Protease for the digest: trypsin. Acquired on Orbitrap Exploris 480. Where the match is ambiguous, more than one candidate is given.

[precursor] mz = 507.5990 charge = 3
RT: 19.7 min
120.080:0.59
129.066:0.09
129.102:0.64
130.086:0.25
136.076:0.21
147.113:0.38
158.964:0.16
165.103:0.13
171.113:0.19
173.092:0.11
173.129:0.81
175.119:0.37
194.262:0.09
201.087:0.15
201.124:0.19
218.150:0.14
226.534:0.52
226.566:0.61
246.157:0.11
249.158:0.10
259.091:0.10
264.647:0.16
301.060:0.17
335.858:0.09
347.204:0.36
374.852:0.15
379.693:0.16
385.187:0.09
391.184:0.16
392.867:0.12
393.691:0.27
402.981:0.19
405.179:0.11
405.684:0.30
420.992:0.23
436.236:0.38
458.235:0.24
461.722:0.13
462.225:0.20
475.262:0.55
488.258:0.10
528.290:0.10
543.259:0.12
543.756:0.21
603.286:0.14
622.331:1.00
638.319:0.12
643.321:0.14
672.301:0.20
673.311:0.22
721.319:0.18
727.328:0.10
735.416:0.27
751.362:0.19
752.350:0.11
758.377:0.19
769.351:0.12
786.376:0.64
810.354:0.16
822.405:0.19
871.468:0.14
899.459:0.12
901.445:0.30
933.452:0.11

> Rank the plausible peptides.
KRQDEEIFQTAR (confidence 0.99)

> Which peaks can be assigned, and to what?
120.080: imm. F
165.103: y3-H2O++
175.119: y1
246.157: y2
264.647: b4++
347.204: y3
393.691: b6++
458.235: y4-NH3
475.262: y4
528.290: b4
622.331: y5
638.319: b10++
735.416: y6
758.377: a6
769.351: b6-NH3
786.376: b6
871.468: a7
899.459: b7

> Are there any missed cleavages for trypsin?
The number of missed sites is 2: after K1 and R2.